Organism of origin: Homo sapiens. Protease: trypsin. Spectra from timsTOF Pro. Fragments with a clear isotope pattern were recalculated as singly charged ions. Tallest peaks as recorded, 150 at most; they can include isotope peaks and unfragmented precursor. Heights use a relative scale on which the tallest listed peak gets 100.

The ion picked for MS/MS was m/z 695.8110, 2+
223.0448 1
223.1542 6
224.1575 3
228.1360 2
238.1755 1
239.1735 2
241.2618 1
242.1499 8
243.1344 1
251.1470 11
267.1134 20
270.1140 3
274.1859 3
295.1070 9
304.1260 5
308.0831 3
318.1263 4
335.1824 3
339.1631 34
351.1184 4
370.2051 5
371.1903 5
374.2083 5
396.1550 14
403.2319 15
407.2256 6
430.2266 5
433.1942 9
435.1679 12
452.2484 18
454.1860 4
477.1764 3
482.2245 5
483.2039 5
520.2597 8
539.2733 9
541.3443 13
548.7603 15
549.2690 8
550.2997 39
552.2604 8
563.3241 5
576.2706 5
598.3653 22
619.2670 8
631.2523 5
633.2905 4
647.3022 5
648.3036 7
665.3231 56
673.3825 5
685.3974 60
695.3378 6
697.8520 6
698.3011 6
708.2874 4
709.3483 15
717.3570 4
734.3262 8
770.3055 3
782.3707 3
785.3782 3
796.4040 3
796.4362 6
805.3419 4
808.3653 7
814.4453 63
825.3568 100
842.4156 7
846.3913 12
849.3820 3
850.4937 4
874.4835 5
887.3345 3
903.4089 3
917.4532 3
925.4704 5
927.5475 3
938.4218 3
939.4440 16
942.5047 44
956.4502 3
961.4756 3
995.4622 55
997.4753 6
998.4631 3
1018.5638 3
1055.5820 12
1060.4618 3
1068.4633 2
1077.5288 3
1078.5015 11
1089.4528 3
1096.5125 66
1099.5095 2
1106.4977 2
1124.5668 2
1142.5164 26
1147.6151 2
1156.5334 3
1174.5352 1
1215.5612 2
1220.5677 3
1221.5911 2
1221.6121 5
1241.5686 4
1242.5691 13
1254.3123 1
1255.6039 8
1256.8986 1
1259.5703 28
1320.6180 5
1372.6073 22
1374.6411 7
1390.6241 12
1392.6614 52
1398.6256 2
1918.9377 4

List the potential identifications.
1. MYTGLC[Carbamidomethyl]N[Deamidated]FVER: almost certain

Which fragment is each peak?
267.1134 a2 | 295.1070 b2 | 396.1550 b3 | 403.2319 y3 | 435.1679 b4-H2O | 548.7603 y9++ | 550.2997 y4 | 647.3022 y5-H2O | 648.3036 y5-NH3 | 665.3231 y5 | 708.2874 b6-H2O | 825.3568 y6 | 995.4622 y8 | 1078.5015 y9-H2O | 1096.5125 y9 | 1241.5686 y10-H2O | 1242.5691 y10-NH3 | 1259.5703 y10

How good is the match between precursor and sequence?
Referenced to the computed m/z of 695.8101, the error is +1.2 ppm.